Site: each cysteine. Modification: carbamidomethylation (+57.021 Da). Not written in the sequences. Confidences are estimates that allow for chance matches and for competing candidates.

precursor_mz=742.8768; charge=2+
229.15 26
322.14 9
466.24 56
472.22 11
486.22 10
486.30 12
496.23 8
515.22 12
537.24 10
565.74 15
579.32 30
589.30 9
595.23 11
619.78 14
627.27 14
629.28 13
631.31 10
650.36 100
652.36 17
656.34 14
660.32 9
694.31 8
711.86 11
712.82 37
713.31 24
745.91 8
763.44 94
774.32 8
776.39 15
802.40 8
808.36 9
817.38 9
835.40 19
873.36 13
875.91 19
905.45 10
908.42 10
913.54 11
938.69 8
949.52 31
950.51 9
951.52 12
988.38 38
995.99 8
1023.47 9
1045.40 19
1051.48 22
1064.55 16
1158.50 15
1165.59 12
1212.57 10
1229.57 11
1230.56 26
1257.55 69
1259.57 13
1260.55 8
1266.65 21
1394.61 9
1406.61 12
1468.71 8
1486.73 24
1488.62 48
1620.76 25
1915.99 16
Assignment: FATTDWIAIYQR
Reliability: confident, 99%
Also possible: -
Mods: none
Molecular formula: C70H101N17O19
Monoisotopic mass: 1483.7460 Da
Error: -4.7 ppm
Cleavages seen: 8 of 11
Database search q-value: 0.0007
Cleavage: one end was not made by the enzyme
Assignments: 466.24 y3, 579.32 y4, 650.36 y5, 763.44 y6, 817.38 b7-18, 835.40 b7, 949.52 y7, 1064.55 y8, 1165.59 y9, 1266.65 y10

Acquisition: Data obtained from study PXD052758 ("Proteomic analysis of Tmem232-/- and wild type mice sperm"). Sample species: Mus musculus. Sample conditions: material: sperm from caudal epididymis; time: 8 weeks old; multiplexed genotypes: Tmem232 knockout and wild type. The protease here was trypsin. Which instrument? timsTOF Pro. Charge deconvolution was applied to those fragments whose charge was readable.